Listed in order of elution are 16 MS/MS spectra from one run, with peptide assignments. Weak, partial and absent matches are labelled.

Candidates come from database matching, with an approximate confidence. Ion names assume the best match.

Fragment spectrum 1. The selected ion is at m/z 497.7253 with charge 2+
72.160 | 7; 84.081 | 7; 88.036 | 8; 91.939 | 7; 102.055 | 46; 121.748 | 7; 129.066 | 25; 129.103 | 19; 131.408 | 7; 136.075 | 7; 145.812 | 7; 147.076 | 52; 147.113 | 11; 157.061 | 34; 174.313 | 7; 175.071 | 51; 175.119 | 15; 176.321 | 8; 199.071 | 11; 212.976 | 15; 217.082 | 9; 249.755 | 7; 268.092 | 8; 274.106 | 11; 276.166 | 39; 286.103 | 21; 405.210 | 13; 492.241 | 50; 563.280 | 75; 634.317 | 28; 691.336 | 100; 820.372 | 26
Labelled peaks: 102.055 (Imm-E) | 129.066 (internal GA) | 147.076 (a2) | 157.061 (b2-H2O) | 175.071 (b2) | 175.119 (y1) | 199.071 (internal SE-H2O) | 217.082 (internal SE) | 276.166 (y2) | 286.103 (b3-H2O) | 405.210 (y3) | 492.241 (y4) | 563.280 (y5) | 634.317 (y6) | 691.336 (y7) | 820.372 (y8)
Leading candidate: SSEGAASETR [high]
Modifications: none
Mass error: -0.3 ppm
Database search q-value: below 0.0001
Protein match: Arpin (ARPIN, Q17QU3)
Location: 204-213
Measured neutral mass: 993.436 Da
Stretches of unproven order: none

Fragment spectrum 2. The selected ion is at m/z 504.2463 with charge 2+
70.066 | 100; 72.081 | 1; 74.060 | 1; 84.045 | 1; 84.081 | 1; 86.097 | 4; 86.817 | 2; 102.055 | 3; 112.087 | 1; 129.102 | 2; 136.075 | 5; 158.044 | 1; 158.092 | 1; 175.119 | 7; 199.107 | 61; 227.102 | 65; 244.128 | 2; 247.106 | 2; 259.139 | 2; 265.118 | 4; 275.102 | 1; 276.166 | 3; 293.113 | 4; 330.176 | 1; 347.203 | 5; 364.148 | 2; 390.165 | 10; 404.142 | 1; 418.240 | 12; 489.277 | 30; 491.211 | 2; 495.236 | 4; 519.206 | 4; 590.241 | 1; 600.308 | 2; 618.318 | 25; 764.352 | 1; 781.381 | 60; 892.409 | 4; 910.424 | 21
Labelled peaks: 84.045 (Imm-E-H2O) | 86.097 (Imm-L/I) | 102.055 (Imm-E) | 112.087 (Imm-R-NH3) | 158.092 (y1-NH3) | 175.119 (y1) | 390.165 (b3) | 489.277 (y4) | 495.236 (precursor-H2O++) | 519.206 (b4) | 600.308 (y5-H2O) | 618.318 (y5)
Leading candidate: M[+15.9949]LEENLSR [fairly high]
Modifications: oxidation on M1
Mass error: +2.7 ppm
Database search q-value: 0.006
Protein match: Basement membrane-specific heparan sulfate proteoglycan core protein (LAMA1, F1MEG3)
Location: 2094-2101
Measured neutral mass: 1006.478 Da
Stretches of unproven order: M1-E3, N5-S7

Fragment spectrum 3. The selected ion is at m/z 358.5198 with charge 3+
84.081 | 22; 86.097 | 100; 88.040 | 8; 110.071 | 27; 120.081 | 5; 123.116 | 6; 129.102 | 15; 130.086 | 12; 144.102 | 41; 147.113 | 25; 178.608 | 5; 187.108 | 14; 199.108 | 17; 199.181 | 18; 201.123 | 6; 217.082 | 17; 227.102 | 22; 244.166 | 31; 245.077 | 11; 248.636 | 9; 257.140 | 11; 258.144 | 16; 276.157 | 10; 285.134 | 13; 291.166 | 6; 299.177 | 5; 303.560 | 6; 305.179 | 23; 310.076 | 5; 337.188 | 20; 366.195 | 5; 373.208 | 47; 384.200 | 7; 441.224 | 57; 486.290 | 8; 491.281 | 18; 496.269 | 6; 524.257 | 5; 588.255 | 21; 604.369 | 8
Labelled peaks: 84.081 (Imm-K-NH3) | 86.097 (Imm-L/I) | 110.071 (Imm-H) | 120.081 (Imm-F) | 129.102 (y1-H2O) | 130.086 (y1-NH3) | 147.113 (y1) | 187.108 (y3++) | 199.108 (internal PE-CO) | 227.102 (internal PE) | 257.140 (a2) | 258.144 (y2-H2O) | 276.157 (y2) | 285.134 (b2) | 337.188 (precursor-CH4SO+++) | 366.195 (b3-H2O) | 373.208 (y3) | 384.200 (b3) | 441.224 (b4) | 486.290 (y4) | 524.257 (b5-CH4SO) | 588.255 (b5)
Leading candidate: HFVGM[+15.9949]LPEK [high]
Modifications: oxidation on M5
Mass error: +0.0 ppm
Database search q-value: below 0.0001
Protein match: Destrin (DSTN, Q5E9D5)
Location: 70-78
Measured neutral mass: 1072.538 Da
Stretches of unproven order: H1-F2

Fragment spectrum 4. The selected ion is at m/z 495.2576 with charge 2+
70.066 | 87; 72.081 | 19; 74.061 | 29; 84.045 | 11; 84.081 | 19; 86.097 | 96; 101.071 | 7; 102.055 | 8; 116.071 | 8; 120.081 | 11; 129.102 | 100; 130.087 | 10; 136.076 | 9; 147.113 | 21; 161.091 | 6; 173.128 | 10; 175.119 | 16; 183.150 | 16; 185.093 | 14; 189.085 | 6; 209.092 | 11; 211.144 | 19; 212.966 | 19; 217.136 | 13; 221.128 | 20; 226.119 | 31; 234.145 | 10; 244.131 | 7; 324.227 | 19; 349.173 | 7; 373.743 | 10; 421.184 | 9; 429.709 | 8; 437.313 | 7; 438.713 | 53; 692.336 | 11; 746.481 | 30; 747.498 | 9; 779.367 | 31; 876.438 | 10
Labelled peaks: 70.066 (Imm-P) | 74.061 (Imm-T) | 86.097 (Imm-L/I) | 175.119 (y1) | 183.150 (a2) | 185.093 (internal PS) | 211.144 (b2) | 421.184 (y3) | 429.709 (y8-H2O++) | 438.713 (y8++) | 692.336 (y6) | 779.367 (y7)
Leading candidate: LPSGTIMDR [high]
Modifications: none
Mass error: -0.5 ppm
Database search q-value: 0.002
Protein match: Ubiquitin conjugation factor E4 (UBE4B, A6QNS2)
Location: 1307-1315
Measured neutral mass: 988.501 Da
Stretches of unproven order: G4-I6, M7-D8

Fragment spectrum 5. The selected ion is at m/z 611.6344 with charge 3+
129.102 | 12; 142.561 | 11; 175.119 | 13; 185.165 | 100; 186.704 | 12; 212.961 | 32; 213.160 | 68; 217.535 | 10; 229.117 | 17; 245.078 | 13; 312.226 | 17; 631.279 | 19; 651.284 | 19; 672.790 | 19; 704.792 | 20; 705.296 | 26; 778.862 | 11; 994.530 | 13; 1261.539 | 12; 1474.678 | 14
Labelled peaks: 129.102 (y1-H2O) | 185.165 (a2) | 213.160 (b2) | 229.117 (internal DL) | 312.226 (b3) | 631.279 (y11++) | 672.790 (y12-CH4SO++) | 704.792 (y12++) | 705.296 (y12++ isotope) | 1261.539 (y11)
Leading candidate: VIVLM[+15.9949]GSTSDLNHC[+71.0371]EK [fairly high]
Modifications: oxidation on M5 and propionamide on C14
Mass error: +0.3 ppm
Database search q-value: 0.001
Protein match: Phosphoribosylaminoimidazole carboxylase (PAICS, F1MN04)
Location: 750-765
Measured neutral mass: 1831.881 Da
Stretches of unproven order: V1-I2, G6-K16

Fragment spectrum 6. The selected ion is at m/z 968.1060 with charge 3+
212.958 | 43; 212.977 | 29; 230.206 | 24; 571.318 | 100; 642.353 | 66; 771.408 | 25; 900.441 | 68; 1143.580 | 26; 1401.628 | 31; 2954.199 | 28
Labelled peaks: 571.318 (y6) | 642.353 (y7) | 771.408 (y8) | 900.441 (y9) | 1143.580 (b10) | 1401.628 (b12)
Leading candidate: VTEGTIREEQEEDEEEVEEAPGQAAK [low]
Measured neutral mass: 2901.296 Da

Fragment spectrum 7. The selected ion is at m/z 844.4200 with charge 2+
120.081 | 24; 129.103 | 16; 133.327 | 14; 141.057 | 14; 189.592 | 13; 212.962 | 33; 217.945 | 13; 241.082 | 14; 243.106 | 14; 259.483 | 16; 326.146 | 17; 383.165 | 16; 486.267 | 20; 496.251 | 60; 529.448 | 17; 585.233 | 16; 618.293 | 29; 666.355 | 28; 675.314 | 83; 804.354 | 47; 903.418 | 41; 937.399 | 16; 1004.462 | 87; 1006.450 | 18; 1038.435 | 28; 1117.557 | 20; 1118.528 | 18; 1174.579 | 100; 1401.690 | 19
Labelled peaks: 129.103 (y1-H2O) | 326.146 (b5-H2O) | 383.165 (b6-H2O) | 496.251 (b7-H2O) | 618.293 (y5) | 666.355 (b9-H2O) | 675.314 (y6) | 804.354 (y7) | 903.418 (y8) | 1004.462 (y9) | 1117.557 (y10) | 1174.579 (y11) | 1401.690 (y14)
Leading candidate: GAGTGGLGLTVEGPC[+71.0371]EAK [fairly high]
Modifications: propionamide on C15
Mass error: +0.5 ppm
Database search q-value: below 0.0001
Measured neutral mass: 1686.825 Da
Stretches of unproven order: G1-T4, G5-L7, P14-K18

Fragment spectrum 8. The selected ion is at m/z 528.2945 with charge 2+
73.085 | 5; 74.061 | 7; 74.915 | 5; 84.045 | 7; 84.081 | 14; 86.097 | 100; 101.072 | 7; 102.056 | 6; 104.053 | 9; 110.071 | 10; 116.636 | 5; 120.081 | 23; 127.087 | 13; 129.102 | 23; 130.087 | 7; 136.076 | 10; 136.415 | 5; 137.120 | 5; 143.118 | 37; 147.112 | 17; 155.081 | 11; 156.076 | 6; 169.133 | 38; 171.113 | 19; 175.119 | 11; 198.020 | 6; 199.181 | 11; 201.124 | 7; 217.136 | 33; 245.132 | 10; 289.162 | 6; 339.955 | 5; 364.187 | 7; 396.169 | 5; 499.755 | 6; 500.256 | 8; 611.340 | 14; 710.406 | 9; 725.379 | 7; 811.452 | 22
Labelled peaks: 74.061 (Imm-T) | 84.081 (Imm-K-NH3) | 86.097 (Imm-L/I) | 104.053 (Imm-M) | 129.102 (y1-H2O) | 130.087 (y1-NH3) | 136.076 (Imm-Y) | 147.112 (y1) | 201.124 (internal TV) | 217.136 (a2) | 245.132 (b2) | 364.187 (internal TVY) | 611.340 (y5) | 710.406 (y6) | 811.452 (y7)
Leading candidate: LMTVYLSTK [high]
Modifications: none
Mass error: +1.1 ppm
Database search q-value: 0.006
Protein match: Ubiquitin conjugation factor E4 A (UBE4A, A5PKG6)
Location: 564-572
Measured neutral mass: 1054.574 Da
Stretches of unproven order: L1-M2, Y5-T8

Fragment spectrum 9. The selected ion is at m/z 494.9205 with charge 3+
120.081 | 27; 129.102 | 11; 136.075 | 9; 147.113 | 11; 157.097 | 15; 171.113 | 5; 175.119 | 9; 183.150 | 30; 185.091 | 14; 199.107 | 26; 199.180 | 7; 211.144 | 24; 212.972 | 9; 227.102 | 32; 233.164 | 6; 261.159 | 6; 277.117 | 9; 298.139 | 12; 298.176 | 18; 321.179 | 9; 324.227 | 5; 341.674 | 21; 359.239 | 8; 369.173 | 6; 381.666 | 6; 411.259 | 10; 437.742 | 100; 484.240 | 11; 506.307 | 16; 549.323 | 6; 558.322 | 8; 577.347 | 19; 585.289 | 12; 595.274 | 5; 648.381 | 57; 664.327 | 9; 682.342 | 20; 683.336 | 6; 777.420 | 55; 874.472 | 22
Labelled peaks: 120.081 (Imm-F) | 129.102 (y1-H2O) | 136.075 (Imm-Y) | 147.113 (y1) | 157.097 (a2) | 185.091 (b2) | 298.176 (b3) | 321.179 (y3) | 324.227 (internal PII) | 341.674 (y6++) | 411.259 (b4) | 484.240 (y4) | 558.322 (b5) | 585.289 (y5) | 664.327 (y6-H2O) | 682.342 (y6)
Leading candidate: SPIIFENPTYSSK [high]
Modifications: none
Mass error: -0.4 ppm
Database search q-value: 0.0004
Protein match: Low-density lipoprotein receptor-related protein 2 (LRP2, F1N6H1)
Location: 4512-4524
Measured neutral mass: 1481.740 Da
Stretches of unproven order: S1-P2, E6-N7
Probably co-isolated: LPEAAFLAR, charge 2, m/z 494.29; its peaks: 175.119 (y1) | 211.144 (b2) | 359.239 (y3) | 506.307 (y4) | 577.347 (y5) | 648.381 (y6) | 777.420 (y7) | 874.472 (y8)

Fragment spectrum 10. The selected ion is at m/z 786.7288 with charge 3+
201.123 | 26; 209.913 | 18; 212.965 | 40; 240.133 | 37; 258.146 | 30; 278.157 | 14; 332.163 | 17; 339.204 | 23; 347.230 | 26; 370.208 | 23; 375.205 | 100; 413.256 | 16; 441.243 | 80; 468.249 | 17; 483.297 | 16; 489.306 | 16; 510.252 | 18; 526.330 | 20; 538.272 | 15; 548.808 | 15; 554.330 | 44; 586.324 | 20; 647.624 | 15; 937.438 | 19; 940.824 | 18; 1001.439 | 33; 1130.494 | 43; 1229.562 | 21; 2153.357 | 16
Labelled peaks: 201.123 (internal VT) | 240.133 (b3-H2O) | 258.146 (b3) | 278.157 (y2) | 332.163 (internal SPF) | 339.204 (b4-H2O) | 375.205 (y3) | 468.249 (b5-NH3) | 538.272 (y4) | 586.324 (b6) | 1001.439 (y8) | 1130.494 (y9) | 1229.562 (y10)
Leading candidate: GVTVQTVSPFLVETNM[+15.9949]TYPMK [fairly high]
Modifications: oxidation on M16
Mass error: -0.1 ppm
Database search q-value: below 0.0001
Measured neutral mass: 2357.165 Da
Stretches of unproven order: G1-T3, V4-T6, V7-L11, T14-T17, M20-K21

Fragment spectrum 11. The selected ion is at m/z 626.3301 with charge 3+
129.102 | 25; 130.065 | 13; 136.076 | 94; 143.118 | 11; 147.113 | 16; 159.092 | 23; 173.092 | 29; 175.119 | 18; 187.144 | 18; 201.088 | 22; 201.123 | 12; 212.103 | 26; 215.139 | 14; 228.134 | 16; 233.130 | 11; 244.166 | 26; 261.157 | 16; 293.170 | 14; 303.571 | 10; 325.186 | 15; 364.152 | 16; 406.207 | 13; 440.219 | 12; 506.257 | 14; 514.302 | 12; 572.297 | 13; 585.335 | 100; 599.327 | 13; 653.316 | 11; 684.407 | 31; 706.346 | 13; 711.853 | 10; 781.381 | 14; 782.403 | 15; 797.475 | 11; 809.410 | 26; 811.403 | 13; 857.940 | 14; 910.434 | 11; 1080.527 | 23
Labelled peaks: 129.102 (y1-H2O) | 136.076 (Imm-Y) | 147.113 (y1) | 159.092 (Imm-W) | 173.092 (a2) | 187.144 (internal TL-CO) | 201.088 (b2) | 212.103 (internal PN) | 215.139 (internal TL) | 228.134 (internal NI) | 261.157 (y2) | 293.170 (y5++) | 325.186 (internal PNI) | 364.152 (b3) | 585.335 (y5) | 684.407 (y6) | 706.346 (b6)
Leading candidate: AEYLQTWSTLVPNINK [high]
Modifications: none
Mass error: -2.4 ppm
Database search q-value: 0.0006
Protein match: Ectonucleotide pyrophosphatase/phosphodiesterase family member 3 (ENPP3, P15396)
Location: 171-186
Measured neutral mass: 1875.968 Da
Stretches of unproven order: A1-E2, L4-T6, W7-L10, P12-I14

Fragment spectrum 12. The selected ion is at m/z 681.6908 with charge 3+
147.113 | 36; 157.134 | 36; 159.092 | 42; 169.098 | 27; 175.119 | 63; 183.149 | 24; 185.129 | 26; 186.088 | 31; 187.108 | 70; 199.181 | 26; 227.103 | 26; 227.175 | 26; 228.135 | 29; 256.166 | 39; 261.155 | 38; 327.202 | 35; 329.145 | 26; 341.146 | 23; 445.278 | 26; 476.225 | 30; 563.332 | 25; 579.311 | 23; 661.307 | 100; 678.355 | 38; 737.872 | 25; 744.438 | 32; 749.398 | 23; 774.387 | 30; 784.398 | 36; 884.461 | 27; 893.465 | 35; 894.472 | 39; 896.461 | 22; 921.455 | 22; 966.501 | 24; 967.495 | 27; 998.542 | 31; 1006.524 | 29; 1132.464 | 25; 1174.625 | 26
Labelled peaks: 147.113 (y1) | 256.166 (b3) | 327.202 (b4) | 678.355 (y12-H2O++) | 737.872 (y13++) | 998.542 (y9)
Leading candidate: AALAEITEM[+15.9949]VAQLHGTMIK [fairly high]
Modifications: oxidation on M9
Mass error: -1.7 ppm
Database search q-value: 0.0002
Protein match: FERM, ARHGEF and pleckstrin domain-containing protein 1 (FARP1, A0ABI0P3S2)
Location: 717-735
Measured neutral mass: 2042.051 Da
Stretches of unproven order: A1-L3, E5-I6, T7-V10, A11-I18

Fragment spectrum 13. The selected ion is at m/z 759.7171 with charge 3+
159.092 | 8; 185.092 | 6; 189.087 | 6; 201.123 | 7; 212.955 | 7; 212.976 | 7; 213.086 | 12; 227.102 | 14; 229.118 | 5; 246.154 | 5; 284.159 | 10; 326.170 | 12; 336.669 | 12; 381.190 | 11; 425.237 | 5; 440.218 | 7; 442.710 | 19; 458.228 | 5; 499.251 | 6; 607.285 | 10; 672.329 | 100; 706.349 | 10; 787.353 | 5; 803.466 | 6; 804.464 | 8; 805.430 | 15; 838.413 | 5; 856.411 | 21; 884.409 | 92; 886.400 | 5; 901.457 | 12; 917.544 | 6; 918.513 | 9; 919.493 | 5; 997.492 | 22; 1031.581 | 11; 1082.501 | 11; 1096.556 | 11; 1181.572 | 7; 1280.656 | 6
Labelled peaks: 159.092 (Imm-W) | 185.092 (internal SP) | 189.087 (b2) | 201.123 (internal SL) | 213.086 (internal PD) | 227.102 (internal PE) | 229.118 (internal EV) | 246.154 (y2) | 284.159 (b3-H2O) | 326.170 (internal PEV) | 336.669 (y6++) | 381.190 (internal PPW) | 425.237 (internal PEVV) | 442.710 (y8++) | 458.228 (b5-H2O) | 499.251 (y9++) | 607.285 (internal PPWPE) | 672.329 (y6) | 706.349 (internal PPWPEV) | 787.353 (y7) | 838.413 (b8-H2O) | 856.411 (b8) | 884.409 (y8) | 901.457 (y16++) | 997.492 (y9) | 1082.501 (b10) | 1096.556 (y10) | 1181.572 (b11) | 1280.656 (b12)
Leading candidate: TSLSSPPWPEVVLPDPAEEAR [high]
Modifications: none
Mass error: -1.3 ppm
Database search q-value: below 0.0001
Protein match: Large ribosomal subunit protein bL21m (MRPL21, Q2TBS2)
Location: 58-78
Measured neutral mass: 2276.129 Da
Stretches of unproven order: T1-S2, L3-S5, P6-W8, P9-E10, P16-E19, A20-R21

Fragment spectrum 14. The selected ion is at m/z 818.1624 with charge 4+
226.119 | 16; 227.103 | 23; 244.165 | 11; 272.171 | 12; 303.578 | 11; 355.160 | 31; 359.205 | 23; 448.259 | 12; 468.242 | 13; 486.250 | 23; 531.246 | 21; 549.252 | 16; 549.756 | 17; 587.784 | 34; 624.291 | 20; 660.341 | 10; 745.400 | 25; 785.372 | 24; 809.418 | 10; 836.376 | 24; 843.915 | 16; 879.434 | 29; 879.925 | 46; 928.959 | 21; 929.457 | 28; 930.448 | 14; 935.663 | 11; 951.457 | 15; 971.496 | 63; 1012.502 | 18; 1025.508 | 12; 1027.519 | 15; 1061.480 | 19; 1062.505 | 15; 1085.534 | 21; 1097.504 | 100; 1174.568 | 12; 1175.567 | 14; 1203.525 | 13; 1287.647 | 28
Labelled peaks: 272.171 (y2) | 355.160 (internal PEQ) | 359.205 (y3) | 468.242 (internal IPEQ) | 486.250 (y8++) | 531.246 (b9++) | 587.784 (b10++) | 624.291 (b5) | 745.400 (y6) | 836.376 (b7) | 971.496 (y8) | 1061.480 (b9) | 1085.534 (y9) | 1174.568 (b10) | 1175.567 (b10 isotope) | 1287.647 (b11)
Leading candidate: MQHLNPDPQLIPEQITTDINPEC[+71.0371]LVSPR [fairly high]
Modifications: propionamide on C23
Mass error: -0.5 ppm
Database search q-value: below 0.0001
Protein match: FERM domain containing kindlin 2 (FERMT2, A0AAA9SXS5)
Location: 519-546
Measured neutral mass: 3268.620 Da
Stretches of unproven order: M1-N5, P6-D7, P8-Q9, P12-I19, P21-E22, C23-V25, P27-R28

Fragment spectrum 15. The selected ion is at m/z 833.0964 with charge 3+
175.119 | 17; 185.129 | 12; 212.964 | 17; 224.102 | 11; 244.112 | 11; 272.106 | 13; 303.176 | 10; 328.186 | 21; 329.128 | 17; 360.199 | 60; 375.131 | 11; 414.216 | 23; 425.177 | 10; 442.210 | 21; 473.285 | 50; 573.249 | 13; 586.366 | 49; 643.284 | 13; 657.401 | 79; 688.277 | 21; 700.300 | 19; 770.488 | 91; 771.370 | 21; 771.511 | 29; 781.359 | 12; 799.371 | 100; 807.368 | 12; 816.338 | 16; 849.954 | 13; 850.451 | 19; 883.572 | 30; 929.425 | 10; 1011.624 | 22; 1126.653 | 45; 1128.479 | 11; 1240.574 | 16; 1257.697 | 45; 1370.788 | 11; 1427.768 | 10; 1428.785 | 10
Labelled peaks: 175.119 (y1) | 185.129 (internal IA) | 244.112 (internal PC[+71.0371]-CO) | 272.106 (internal PC[+71.0371]) | 303.176 (y2) | 329.128 (internal PC[+71.0371]G) | 360.199 (y3) | 375.131 (internal MDQ) | 425.177 (b4) | 442.210 (internal PC[+71.0371]GI) | 473.285 (y4) | 573.249 (internal PC[+71.0371]GIM) | 586.366 (y5) | 643.284 (b6) | 657.401 (y6) | 688.277 (internal PC[+71.0371]GIMD) | 700.300 (b7) | 770.488 (y7) | 781.359 (b8-H2O) | 799.371 (b8) | 849.954 (y15++) | 850.451 (y15++ isotope) | 883.572 (y8) | 1011.624 (y9) | 1126.653 (y10) | 1240.574 (b12) | 1257.697 (y11) | 1370.788 (y12)
Leading candidate: AEHSFAGVPC[+71.0371]GIMDQLIALLGQR [high]
Modifications: propionamide on C10
Mass error: +2.3 ppm
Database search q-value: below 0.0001
Protein match: Galactokinase (GALK1, A6H768)
Location: 173-195
Measured neutral mass: 2496.267 Da
Stretches of unproven order: A1-S4, F5-A6, P9-G11

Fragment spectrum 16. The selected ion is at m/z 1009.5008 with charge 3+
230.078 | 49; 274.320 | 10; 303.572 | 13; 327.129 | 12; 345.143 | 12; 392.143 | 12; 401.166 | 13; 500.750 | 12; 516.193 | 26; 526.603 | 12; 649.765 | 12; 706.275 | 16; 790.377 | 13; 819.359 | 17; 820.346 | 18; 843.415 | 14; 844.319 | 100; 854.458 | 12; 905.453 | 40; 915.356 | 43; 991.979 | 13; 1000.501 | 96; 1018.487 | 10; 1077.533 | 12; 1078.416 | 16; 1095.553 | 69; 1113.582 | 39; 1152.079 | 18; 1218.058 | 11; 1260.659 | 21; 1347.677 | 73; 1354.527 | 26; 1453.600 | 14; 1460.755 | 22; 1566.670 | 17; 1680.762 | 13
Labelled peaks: 401.166 (internal PTSD) | 500.750 (y8++) | 516.193 (internal PTSDD) | 706.275 (b6-H2O) | 790.377 (y6) | 819.359 (b7-H2O) | 820.346 (b7-NH3) | 1000.501 (y8) | 1095.553 (y19++) | 1113.582 (y9) | 1152.079 (y20++) | 1260.659 (y10) | 1347.677 (y11) | 1453.600 (b13) | 1460.755 (y12) | 1566.670 (b14)
Leading candidate: MTENTFIPTSDDTLISFLPLAHMFER [fairly high]
Modifications: none
Mass error: +7.9 ppm
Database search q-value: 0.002
Protein match: Long-chain-fatty-acid--CoA ligase (ACSL1, A0AAA9TPD6)
Location: 374-399
Measured neutral mass: 3025.481 Da
Stretches of unproven order: M1-F6, P8-T13, P19-L20, A21-R26

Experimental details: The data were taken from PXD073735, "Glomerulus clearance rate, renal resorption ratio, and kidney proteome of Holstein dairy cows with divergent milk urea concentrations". Sample from Bos taurus. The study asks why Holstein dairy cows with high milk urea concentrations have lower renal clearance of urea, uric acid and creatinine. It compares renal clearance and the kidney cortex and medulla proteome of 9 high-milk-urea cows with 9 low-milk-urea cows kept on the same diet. The digestion used trypsin. Instrument for these spectra: Q Exactive HF.